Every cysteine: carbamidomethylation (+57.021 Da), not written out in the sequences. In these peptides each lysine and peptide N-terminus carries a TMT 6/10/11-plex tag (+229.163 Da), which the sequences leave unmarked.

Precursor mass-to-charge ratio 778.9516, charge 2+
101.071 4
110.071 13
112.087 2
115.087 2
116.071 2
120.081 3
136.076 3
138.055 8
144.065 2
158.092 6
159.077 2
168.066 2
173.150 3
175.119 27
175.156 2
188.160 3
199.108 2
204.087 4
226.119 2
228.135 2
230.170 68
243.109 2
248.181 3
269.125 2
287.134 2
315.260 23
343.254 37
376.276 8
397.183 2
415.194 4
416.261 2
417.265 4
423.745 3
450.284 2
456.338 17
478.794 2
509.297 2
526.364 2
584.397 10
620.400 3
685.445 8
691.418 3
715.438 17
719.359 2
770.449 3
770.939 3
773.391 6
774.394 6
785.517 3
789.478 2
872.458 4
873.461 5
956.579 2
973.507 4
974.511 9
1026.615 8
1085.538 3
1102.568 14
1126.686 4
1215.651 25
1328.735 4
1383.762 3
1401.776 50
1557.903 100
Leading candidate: IIQTVGGGAVQER (confidence 99%)
Matched intensity: 40%; Backbone bonds with an ion: 7 of 12; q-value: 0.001; Source protein: Ral GTPase-activating protein subunit alpha-2 (RALGAPA2, Q2PPJ7); Protein positions: 333-345
Identified fragments: 175.119 (y1); 773.391 (y8); 872.458 (y9); 973.507 (y10); 343.254 (b1); 456.338 (b2); 584.397 (b3); 685.445 (b4); 1026.615 (b9); 158.092 (y1-NH3); 287.134 (y2-NH3); 415.194 (y3-NH3); 315.260 (a1); 228.135 (internal GAV); 243.109 (internal GGGA); 101.071 (Imm-Q); 112.087 (Imm-R-NH3); 230.170 (tag ion)

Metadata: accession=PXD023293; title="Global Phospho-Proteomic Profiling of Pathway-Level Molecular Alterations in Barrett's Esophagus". The sample derives from Homo sapiens. The sample: material: esophageal biopsy; multiplexed: Barrett's esophagus, paired adjacent normal and non-Barrett's control biopsies. Proteins were proteolysed with trypsin. Instrument: Q Exactive HF-X. Note that fragments of known charge are reported as if singly charged.